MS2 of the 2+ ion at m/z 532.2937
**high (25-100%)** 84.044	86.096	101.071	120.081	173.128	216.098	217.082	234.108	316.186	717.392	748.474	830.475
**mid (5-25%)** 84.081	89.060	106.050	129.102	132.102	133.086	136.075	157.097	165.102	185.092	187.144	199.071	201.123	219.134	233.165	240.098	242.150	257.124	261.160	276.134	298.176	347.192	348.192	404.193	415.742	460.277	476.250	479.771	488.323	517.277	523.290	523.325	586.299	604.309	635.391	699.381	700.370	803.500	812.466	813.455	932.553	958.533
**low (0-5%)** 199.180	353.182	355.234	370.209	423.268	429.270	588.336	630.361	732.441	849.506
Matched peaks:
84.044	immonium Q-NH3
86.096	immonium L/I
101.071	immonium Q
106.050	y1
120.081	immonium F
173.128	a2
201.123	b2
216.098	y2-H2O
217.082	y2-NH3
234.108	y2
242.150	internal QL
257.124	internal QQ
276.134	internal FQ
347.192	y3
348.192	b3
355.234	internal QLI
370.209	internal QQL
404.193	internal FQQ
460.277	y4
476.250	b4
517.277	internal LFQQ
523.290	p-H2O²⁺
586.299	b5-H2O
588.336	y5
604.309	b5
699.381	b6-H2O
700.370	b6-NH3
717.392	b6
812.466	b7-H2O
813.455	b7-NH3
830.475	b7
958.533	b8
Match: SLFQQLIQS (high, 90%); or SLFQQLLQS (very low, 5%)
Leucine and isoleucine cannot be told apart here.
Modified residues: none
Chemical formula: C48H78N12O15
Cleavages seen: 7 of 8
Neutral mass: 1062.573 Da
Order taken from the database: S1-L2
Probable co-eluting peptide: FLKVFIPSL (2+), giving y1 132.102, y2 219.134, b2 261.160, y3 316.186, y4 429.270, b4 488.323, b5 635.391, b6 748.474, y7 803.500, b8 932.553

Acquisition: The sample was taken from Homo sapiens. Sample conditions: run type: fraction series; strain: SK-N-MC expressing HLA-A*02:01; material: cells; health: Ewing sarcoma; treatment: interferon gamma; dose: 100 IU/mL; time: 24 h; extract: HLA class I peptides (bb7.2 immunoprecipitation); fraction: 1. Data were acquired on peptides that had not been treated with a protease. Spectra were recorded on Orbitrap Fusion using HCD fragmentation.